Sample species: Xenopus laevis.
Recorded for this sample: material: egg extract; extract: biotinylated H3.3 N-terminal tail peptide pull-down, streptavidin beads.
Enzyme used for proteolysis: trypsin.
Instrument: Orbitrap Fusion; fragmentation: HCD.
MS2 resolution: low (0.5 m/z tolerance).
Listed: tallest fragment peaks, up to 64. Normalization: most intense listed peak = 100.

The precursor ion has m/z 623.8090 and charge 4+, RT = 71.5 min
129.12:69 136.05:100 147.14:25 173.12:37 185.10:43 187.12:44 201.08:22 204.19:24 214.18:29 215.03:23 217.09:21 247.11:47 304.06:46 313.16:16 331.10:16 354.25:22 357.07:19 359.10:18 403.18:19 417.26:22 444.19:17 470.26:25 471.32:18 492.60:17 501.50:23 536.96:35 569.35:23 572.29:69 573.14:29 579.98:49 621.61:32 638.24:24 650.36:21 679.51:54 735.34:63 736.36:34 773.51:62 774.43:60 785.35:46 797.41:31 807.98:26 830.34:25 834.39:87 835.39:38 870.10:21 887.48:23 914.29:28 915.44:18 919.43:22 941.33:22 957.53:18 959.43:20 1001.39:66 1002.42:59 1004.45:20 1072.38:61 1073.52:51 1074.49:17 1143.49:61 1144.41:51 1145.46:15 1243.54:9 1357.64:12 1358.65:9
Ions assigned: b2+ (129.12) | immonium Y (136.05) | y1+ (147.14) | y2+ (204.19) | y9++ (536.96) | y10++ (572.29) | y11++ (621.61) | y5+ (638.24) | y12++ (679.51) | b7+ (735.34) | b7+ M+1 (736.36) | y14++ (773.51) | y6+ (785.35) | y22+++ (807.98) | y15++ (830.34) | b8+ (834.39) | b8+ M+1 (835.39) | y7+ (914.29) | y7+ M+1 (915.44) | y8+ (1001.39) | b10+ (1004.45) | y9+ (1072.38) | y9+ M+1 (1073.52) | y10+ (1143.49) | y10+ M+1 (1144.41) | y12+ (1357.64) | y12+ M+1 (1358.65)
Best hit: AGYSDKIVIGMDVAASEFYRDGK (confidence 99%)
PTMs: none | Formula: C110H170N28O36S | Calculated mass: 2491.2053 Da | Error: +0.6 ppm | Cleavages seen: 16 of 22 | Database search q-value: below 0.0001 | Protein's organism: Xenopus laevis | Observed mass: 2491.207 Da